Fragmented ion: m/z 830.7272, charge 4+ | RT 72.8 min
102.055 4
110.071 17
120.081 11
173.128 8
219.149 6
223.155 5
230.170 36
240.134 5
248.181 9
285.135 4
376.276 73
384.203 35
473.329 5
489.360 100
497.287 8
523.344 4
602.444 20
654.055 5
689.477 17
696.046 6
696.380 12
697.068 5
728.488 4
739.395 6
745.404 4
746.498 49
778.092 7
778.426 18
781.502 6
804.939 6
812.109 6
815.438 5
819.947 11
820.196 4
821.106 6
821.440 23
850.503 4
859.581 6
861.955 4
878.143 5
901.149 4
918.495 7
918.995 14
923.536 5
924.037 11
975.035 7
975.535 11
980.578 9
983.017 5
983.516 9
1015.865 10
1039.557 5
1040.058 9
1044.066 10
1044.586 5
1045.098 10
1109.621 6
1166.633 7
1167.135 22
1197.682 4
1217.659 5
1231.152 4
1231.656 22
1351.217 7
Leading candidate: VFHILDK[+229.1629]DK[+229.1629]SGFIEEDELGSILK[+229.1629] (99%)
Formula: C144[13C]12H250N31[15N]3O44
Bond coverage: 11 of 22
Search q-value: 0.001
Protein: Parvalbumin alpha (Pvalb, P32848)
Residues: 47-69
Protein's organism: Mus musculus
Precursor neutral mass: 3318.880 Da
Assigned peaks:
102.055	immonium E
110.071	immonium H
120.081	immonium F
219.149	a2
230.170	intact tag
285.135	internal-FH
376.276	y1
384.203	b3
489.360	y2
497.287	b4
602.444	y3
689.477	y4
728.488	y5-H2O
746.498	y5
778.092	b16+++
778.426	b16+++ M+1
821.106	b17+++
859.581	y6
923.536	b12++
924.037	b12++ M+1
1166.633	b16++
1197.682	b8
1231.152	b17++
1351.217	b20-NH3++

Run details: The sample comes from Mus musculus. The digest was prepared with trypsin. Recorded on Orbitrap Fusion Lumos.